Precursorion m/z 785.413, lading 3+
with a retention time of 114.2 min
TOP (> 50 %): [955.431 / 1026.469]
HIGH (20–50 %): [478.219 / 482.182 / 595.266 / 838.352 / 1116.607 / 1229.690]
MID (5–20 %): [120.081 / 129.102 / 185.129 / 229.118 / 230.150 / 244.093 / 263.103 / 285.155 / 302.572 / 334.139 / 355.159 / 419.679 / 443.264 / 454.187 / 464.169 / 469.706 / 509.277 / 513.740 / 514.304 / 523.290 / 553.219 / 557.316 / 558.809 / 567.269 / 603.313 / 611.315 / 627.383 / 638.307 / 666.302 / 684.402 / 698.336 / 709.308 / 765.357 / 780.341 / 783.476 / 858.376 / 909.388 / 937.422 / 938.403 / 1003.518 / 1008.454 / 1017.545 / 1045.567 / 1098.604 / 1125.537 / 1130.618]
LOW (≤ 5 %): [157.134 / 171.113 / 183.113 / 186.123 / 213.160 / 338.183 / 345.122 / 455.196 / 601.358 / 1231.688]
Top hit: TKNVALGVFDALVAPC(cam)SHINEV
Posterior probability: 99%
Also possible: -
Elemental formula: C104H168N28O32S | Explained intensity: 72% | Backbone bonds with an ion: 13 of 21 | Order not fixed by the main ion series: T1-K2, N3-V4, F9-D10, C16-S17, H18-V22
Annotation: y8 955.431, y9 1026.469, b11 1116.607, PC(cam)SHI internal 595.266, PC(cam)SH internal 482.182, b12 1229.690, y8^2 478.219, Imm-F 120.081, y10 1125.537, b8 783.476, b6 627.383, PC(cam)SHIN internal 709.308, b10 1045.567, y8-NH3 938.403, FD internal 263.103, y5 611.315, y2-H2O 229.118, FDA internal 334.139, y9-H2O 1008.454, b5 514.304, b7 684.402, b10^2 523.290, b2 230.150, y7 858.376, y8-NH3^2 469.706, NE internal 244.093, b4 443.264, y8-H2O 937.422, b11^2 558.809, NVA internal 285.155, AL internal 185.129, b11-H2O 1098.604, y9^2 513.740, LV internal 213.160, PC(cam)S internal 345.122, AL-CO internal 157.134, VA internal 171.113, SHI internal 338.183

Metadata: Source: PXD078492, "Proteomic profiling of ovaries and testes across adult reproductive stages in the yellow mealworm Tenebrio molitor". Sample source (organism): Tenebrio molitor. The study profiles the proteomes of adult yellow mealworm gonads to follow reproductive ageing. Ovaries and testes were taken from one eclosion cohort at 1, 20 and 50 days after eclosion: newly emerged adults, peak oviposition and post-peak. Recorded for this sample: material: ovary; time: 1 days post-eclosion. Peptides were produced with trypsin as the protease. Which instrument and fragmentation? Q Exactive HF and HCD.